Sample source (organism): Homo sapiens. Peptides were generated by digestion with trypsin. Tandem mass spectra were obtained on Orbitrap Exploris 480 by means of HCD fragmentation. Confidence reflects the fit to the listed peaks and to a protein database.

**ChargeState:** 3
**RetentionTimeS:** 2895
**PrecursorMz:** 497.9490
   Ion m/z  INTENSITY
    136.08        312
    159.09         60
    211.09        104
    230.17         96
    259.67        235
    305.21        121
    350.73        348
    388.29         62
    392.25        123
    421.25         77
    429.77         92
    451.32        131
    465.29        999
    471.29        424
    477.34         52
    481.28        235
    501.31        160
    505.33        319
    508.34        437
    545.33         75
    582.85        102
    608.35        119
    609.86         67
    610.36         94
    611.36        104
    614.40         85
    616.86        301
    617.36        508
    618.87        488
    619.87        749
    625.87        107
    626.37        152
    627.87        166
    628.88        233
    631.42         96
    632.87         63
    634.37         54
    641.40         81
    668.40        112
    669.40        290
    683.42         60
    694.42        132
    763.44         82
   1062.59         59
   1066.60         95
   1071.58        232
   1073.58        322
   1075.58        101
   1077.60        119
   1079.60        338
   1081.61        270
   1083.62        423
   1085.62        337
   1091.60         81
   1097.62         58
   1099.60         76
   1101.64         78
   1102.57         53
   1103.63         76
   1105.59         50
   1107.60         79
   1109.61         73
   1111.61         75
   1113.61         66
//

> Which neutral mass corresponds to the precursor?
Evaluating 3 × (m/z − 1.00728) gives 1490.825 Da.

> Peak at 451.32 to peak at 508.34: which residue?
A gap of 57.02 fits glycine (G), residue mass 57.02.

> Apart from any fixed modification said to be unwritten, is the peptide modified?
Yes: a TMTpro tag on the N-terminus, phosphorylation on S4 and a TMTpro tag on K7.

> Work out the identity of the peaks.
[(159.09, "imm W"), (259.67, "b_2++"), (305.21, "intact tag"), (350.73, "b_4-H3PO4++"), (451.32, "y_1"), (465.29, "parent-H3PO4+++"), (501.31, "b_2-NH3"), (508.34, "y_2"), (614.40, "b_3-NH3"), (631.42, "b_3"), (694.42, "y_3"), (763.44, "y_4-H3PO4")]

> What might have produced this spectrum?
[TMTpro]-GRLS[Phospho]WGK[TMTpro]
Est. probability: 99%

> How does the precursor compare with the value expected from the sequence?
Against the calculated m/z of 497.9491, the error is -0.3 ppm.